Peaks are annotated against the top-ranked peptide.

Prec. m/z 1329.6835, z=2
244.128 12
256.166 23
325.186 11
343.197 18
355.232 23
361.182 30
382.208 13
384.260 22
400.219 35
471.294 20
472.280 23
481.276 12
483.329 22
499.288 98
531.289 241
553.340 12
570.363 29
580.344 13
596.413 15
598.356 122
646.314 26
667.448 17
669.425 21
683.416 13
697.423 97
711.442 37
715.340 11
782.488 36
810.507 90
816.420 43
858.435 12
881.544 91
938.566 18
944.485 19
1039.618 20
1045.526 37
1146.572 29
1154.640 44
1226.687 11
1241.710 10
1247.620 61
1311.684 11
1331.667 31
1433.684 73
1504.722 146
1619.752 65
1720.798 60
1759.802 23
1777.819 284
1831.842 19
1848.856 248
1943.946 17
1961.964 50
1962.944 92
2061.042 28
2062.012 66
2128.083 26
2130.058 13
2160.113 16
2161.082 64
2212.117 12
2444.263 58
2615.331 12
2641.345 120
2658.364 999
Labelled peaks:
361.182 y3
531.289 y5
646.314 y6
816.420 y8
944.485 y9
1045.526 y10
1146.572 y11
1247.620 y12
1433.684 y14
1504.722 y15
1619.752 y16
1720.798 y17
1777.819 y18
1848.856 y19
2444.263 y25
343.197 b3
400.219 b4
499.288 b5
598.356 b6
697.423 b7
810.507 b8
881.544 b9
938.566 b10
1039.618 b11
1154.640 b12
2128.083 b22
1759.802 y18-H2O
1831.842 y19-NH3
1943.946 y20-H2O
325.186 b3-H2O
382.208 b4-H2O
481.276 b5-H2O
580.344 b6-H2O
471.294 a5
570.363 a6
669.425 a7
2658.364 precursor
244.128 internal DK
256.166 internal GVV
355.232 internal GVVV
384.260 internal KGVV
Assignment: VDKGVVVLAGTDAGETTTQGLDGLGER
Probability correct: 0.99
Next best: none
Elemental formula: C111H188N32O43; Theoretical neutral mass: 2657.3508 Da; Cleavages seen: 20 of 26; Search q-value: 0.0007; Species: Nematostella vectensis

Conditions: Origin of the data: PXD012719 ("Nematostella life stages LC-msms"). The material is from Nematostella vectensis. Digestion was done with trypsin. The instrument in this experiment was Q Exactive. These are deconvoluted peaks, so an ion of higher charge, the precursor included, can appear at its 1+ m/z.